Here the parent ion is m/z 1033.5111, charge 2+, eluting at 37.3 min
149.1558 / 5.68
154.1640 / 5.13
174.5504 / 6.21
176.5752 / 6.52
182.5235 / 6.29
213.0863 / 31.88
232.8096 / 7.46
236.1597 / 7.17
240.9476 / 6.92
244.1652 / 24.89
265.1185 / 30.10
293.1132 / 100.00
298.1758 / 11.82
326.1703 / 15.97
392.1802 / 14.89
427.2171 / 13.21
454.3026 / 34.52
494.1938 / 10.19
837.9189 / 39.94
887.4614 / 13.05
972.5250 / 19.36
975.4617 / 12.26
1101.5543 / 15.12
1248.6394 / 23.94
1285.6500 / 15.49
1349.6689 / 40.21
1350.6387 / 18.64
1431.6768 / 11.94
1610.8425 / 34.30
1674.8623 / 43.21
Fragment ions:
m/z 213.09: int PD
m/z 244.17: y2
m/z 265.12: a2
m/z 293.11: b2
m/z 326.17: int EVP
m/z 392.18: b3
m/z 427.22: int PDIT
m/z 454.30: y4
m/z 837.92: y14^2
m/z 887.46: y15^2
m/z 972.53: y8
m/z 1101.55: y9
m/z 1248.64: y10
m/z 1349.67: y11
m/z 1610.84: y14-CH4SO
m/z 1674.86: y14
Best hit: YEVPDITFEDM[+15.9949]QKPLPK, 99%
Formula: C94H144N20O30S
Precursor mass error: -0.1 ppm
Intensity explained: 79%
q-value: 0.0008
Source protein: Alcohol dehydrogenase, iron-dependent (HMP0721_2053, E6MJ68)
Position in protein: 116-132
Protein's organism: Pseudoramibacter alactolyticus
Order not fixed by the main ion series: Y1-E2, P4-I6, D10-K13, P14-L15, P16-K17

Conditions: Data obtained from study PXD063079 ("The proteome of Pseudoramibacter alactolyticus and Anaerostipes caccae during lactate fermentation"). The study covers Anaerostipes caccae and Pseudoramibacter alactolyticus. Mid-exponential cell pellets lysed by bead beating in deoxycholate/B-PER, TCA precipitation, reduction/alkylation, trypsin digestion, C18 tip cleanup; label-free nanoLC-MS/MS on Q Exactive, C18, positive mode, Top10 DDA. The sample: material: cells; time: mid-exponential phase. Cleaved with trypsin. The instrument in this experiment was Q Exactive; ions were fragmented by HCD.